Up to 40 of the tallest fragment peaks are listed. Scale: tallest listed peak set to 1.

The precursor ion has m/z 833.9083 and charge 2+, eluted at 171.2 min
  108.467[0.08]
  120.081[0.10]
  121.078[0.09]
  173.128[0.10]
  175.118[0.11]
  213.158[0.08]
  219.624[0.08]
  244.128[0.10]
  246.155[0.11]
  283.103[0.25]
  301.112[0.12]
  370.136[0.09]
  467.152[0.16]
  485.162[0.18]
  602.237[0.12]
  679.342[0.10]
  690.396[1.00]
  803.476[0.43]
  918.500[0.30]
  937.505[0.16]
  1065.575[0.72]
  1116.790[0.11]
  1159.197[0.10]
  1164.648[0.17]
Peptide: EGNSDVFDIPSFIAR
Estimated confidence: 99%
Modifications: none
Explained intensity: 76%
Bonds covered: 8 of 14
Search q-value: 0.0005
From protein: Methylthioribose-1-phosphate isomerase (LOC112283729, A0A2K1KGA2)
Location: 358-372
Organism: Physcomitrium patens
Stretches of unproven order: E1-N3, S4-D5, P10-I13
Peak labels: 175.118 (y1) | 246.155 (y2) | 690.396 (y6) | 803.476 (y7) | 918.500 (y8) | 1065.575 (y9) | 1164.648 (y10) | 301.112 (b3) | 602.237 (b6) | 283.103 (b3-H2O) | 370.136 (b4-H2O) | 485.162 (b5-H2O) | 120.081 (immonium F)

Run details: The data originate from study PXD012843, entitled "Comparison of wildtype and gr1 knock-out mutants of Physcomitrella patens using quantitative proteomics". The analysed material came from Physcomitrium patens. Sample conditions: material: protonema; treatment: high light; time: 1 h; mixed genotypes: wild type background (plastid roGFP2 sensor line) and gr1 knockout. Peptides were generated by digestion with trypsin. Acquisition details: instrument Q Exactive, fragmentation HCD.